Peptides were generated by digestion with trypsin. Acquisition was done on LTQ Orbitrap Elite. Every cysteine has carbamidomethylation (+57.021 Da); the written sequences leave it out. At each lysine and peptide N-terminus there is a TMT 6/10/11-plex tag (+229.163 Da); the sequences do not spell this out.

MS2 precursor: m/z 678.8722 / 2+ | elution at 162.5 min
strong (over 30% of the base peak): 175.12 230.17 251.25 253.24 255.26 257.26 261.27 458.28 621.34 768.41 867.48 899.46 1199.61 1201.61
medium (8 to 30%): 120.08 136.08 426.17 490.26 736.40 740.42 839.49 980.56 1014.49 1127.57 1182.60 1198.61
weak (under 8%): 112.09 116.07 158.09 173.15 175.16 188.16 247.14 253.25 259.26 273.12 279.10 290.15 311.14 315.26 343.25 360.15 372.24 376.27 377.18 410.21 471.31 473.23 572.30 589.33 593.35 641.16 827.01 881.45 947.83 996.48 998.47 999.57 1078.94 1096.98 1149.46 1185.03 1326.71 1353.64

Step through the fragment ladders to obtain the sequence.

From precursor m/z 678.8722 and charge 2+, the neutral mass comes to 1355.730 Da.

y series from the C-terminal end, starting value H2O + H+ (19.018):
y1 175.12: +156.10 = R
y2 290.15: +115.03 = D
y3 377.18: +87.03 = S
y4 490.26: +113.08 = L/I
y5 589.33: +99.07 = V
y6 736.40: +147.07 = F
y7 899.46: +163.06 = Y
y8 1014.49: +115.03 = D
From the last y ion up to MH+: 342.25 = L/I with the terminal +229.16

b ions: N-terminus first, starting mass one proton (1.007):
b1 343.25: +342.24 = L/I with the terminal +229.16
b2 458.28: +115.03 = D
b3 621.34: +163.06 = Y
b4 768.41: +147.07 = F
b5 867.48: +99.07 = V
b6 980.56: +113.08 = L/I
Difference between MH+ less water and the last b ion: 358.17 = an unassigned stretch

Matched to LDYFVLSDR, 1355.729 Da calc. The mass differences alone cannot distinguish L from I.

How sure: very strong
Fragment matches: 175.12 y1, 290.15 y2, 377.18 y3, 490.26 y4, 589.33 y5, 736.40 y6, 899.46 y7, 1014.49 y8, 343.25 b1, 458.28 b2, 621.34 b3, 768.41 b4, 867.48 b5, 980.56 b6, 158.09 y1-NH3, 273.12 y2-NH3, 360.15 y3-NH3, 473.23 y4-NH3, 572.30 y5-NH3, 881.45 y7-H2O, 996.48 y8-H2O, 315.26 a1, 593.35 a3, 740.42 a4, 839.49 a5, 247.14 internal-FV, 279.10 internal-DY, 311.14 internal-YF, 410.21 internal-YFV, 426.17 internal-DYF, 112.09 R-NH3 immonium, 120.08 F immonium, 136.08 Y immonium, 230.17 intact tag